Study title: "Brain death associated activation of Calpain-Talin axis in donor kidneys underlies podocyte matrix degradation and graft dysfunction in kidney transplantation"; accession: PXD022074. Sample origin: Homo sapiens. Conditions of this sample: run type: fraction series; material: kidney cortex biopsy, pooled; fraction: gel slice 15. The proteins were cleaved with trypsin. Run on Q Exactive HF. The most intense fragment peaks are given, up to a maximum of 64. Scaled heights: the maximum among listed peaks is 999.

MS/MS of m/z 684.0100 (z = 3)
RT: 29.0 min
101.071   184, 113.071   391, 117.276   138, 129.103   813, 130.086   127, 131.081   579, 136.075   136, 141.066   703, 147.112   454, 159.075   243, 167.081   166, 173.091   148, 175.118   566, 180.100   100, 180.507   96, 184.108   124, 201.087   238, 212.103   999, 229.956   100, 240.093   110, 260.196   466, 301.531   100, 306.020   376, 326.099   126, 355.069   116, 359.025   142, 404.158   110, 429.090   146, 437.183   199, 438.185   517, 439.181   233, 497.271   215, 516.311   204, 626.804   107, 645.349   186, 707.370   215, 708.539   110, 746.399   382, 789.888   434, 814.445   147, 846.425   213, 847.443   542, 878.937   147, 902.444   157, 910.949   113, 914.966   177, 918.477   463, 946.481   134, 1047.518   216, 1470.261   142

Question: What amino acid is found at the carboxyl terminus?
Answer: Lysine (K).

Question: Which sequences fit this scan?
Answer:
1. GTAELM[+15.9949]QQKEATTEQQLK | 99%

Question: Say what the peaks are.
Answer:
* 101.071 = Q immonium
* 129.103 = y(1)-H2O
* 130.086 = y(1)-NH3
* 131.081 = a(2)
* 141.066 = b(2)-H2O
* 147.112 = y(1)
* 159.075 = b(2)
* 173.091 = internal TA
* 201.087 = internal AE
* 212.103 = b(3)-H2O
* 260.196 = y(2)
* 404.158 = internal M[+15.9949]QQ
* 516.311 = y(4)
* 645.349 = y(5)
* 707.370 = y(12)-H2O(2+)
* 746.399 = y(6)
* 789.888 = y(13)(2+)
* 846.425 = y(14)(2+)
* 847.443 = y(7)
* 902.444 = y(15)-NH3(2+)
* 910.949 = y(15)(2+)
* 918.477 = y(8)
* 946.481 = y(16)(2+)
* 1047.518 = y(9)

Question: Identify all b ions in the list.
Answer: b2.

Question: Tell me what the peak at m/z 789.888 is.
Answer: For m/z 789.888, the assignment is y(13)(2+): the last 13 residues (MQQKEATTEQQLK), charge 2+.

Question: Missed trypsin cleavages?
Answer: Missed after K9; count 1.